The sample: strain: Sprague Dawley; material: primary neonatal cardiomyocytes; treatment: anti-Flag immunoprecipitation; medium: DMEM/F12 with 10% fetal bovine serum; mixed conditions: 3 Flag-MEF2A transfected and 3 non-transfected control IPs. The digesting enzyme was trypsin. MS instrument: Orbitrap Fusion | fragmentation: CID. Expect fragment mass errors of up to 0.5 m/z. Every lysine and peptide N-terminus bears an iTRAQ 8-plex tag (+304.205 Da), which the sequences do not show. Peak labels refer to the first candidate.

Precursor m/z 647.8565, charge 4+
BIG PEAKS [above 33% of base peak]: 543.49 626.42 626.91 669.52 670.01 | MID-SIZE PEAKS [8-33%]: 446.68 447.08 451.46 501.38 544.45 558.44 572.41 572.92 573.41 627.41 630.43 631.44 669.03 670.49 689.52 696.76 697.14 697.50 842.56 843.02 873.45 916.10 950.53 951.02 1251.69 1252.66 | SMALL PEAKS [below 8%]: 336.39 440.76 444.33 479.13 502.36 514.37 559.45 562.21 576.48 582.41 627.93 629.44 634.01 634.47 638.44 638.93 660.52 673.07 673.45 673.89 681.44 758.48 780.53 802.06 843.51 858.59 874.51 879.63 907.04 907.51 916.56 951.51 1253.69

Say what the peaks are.
669.52 b7++, 626.42 y10++, 501.38 y3, 572.41 y4, 1251.69 y10, 950.53 y13++, 1252.66 y10 M+1, 558.44 b3-H2O, 873.45 y6, 689.52 b4, 842.56 y11++, 916.10 b12++, 576.48 b3, 802.06 b10++, 502.36 y3 M+1, 874.51 y6 M+1, 858.59 b11++

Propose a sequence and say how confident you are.
LASLSEKPPAIDWAYYR
Assignment confidence: 99%

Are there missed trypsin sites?
No missed sites.

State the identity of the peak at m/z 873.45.
The peak at m/z 873.45 belongs to y6, i.e. the last 6 residues (DWAYYR), charge 1+.

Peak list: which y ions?
y3, y4, y6, y10, y11 and y13.

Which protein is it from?
ATP synthase peripheral stalk subunit d, mitochondrial (Atp5pd, P31399), residues 42 to 58; number of other genes with the same peptide: 1.